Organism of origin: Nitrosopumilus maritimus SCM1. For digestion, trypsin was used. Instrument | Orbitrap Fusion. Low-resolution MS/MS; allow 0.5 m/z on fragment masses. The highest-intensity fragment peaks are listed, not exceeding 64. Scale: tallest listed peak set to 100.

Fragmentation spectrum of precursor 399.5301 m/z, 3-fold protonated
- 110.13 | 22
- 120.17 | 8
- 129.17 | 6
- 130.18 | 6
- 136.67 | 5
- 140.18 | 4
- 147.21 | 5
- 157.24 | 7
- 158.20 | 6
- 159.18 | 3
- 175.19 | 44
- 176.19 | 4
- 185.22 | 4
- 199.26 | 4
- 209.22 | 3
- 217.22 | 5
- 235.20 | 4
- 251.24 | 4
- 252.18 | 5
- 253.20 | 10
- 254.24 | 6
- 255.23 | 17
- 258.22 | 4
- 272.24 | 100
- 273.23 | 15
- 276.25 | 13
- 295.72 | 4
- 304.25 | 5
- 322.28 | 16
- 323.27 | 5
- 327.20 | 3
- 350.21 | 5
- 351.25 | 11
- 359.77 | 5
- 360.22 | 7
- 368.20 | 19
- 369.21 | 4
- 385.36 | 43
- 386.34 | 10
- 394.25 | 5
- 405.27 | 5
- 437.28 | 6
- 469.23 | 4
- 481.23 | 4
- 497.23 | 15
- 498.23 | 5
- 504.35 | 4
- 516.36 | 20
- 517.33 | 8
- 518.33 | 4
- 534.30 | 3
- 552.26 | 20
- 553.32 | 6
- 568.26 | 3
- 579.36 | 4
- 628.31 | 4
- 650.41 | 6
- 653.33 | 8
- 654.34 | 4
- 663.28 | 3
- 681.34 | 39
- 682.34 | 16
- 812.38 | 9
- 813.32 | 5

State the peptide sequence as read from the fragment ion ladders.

A precursor at m/z 399.5301 with charge 3+ means a neutral mass of 1195.568 Da.

y-ion series, C-terminus onward, starting at 19.018 (water plus a proton):
y1 175.19: +156.17 = R
y2 272.24: +97.05 = P
y3 385.36: +113.12 = L/I
y4 516.36: +131.00 = M
Mass difference, last y ion to MH+: 680.22 = a gap, not read here

b ions, from the N-terminus, starting at a proton (1.007):
b2 185.22: +184.21 = a gap that may be A + L/I, or P + S (this step gives no order)
b3 322.28: +137.06 = H
b4 437.28: +115.00 = D
b5 552.26: +114.98 = D
b6 681.34: +129.08 = E
b7 812.38: +131.04 = M
Last b -> MH+ - H2O (whole peptide): 366.19 = a gap, not read here

These steps get as far as <184.21>HDDEMLPR, leaving the gaps open. Any L could be I.

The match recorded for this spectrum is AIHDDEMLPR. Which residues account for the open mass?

184.21: AI, 184.121 by calculation
Calculated mass 1195.566 Da; observed 1195.568 Da.

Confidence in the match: 0.99
Peak annotations: 110.13 Imm-H, 175.19 y1, 185.22 b2, 255.23 y2-NH3, 272.24 y2, 304.25 b3-H2O, 322.28 b3, 368.20 y3-NH3, 369.21 y3-NH3 isotope, 385.36 y3, 386.34 y3 isotope, 437.28 b4, 516.36 y4, 517.33 y4 isotope, 534.30 b5-H2O, 552.26 b5, 553.32 b5 isotope, 681.34 b6, 682.34 b6 isotope, 812.38 b7, 813.32 b7 isotope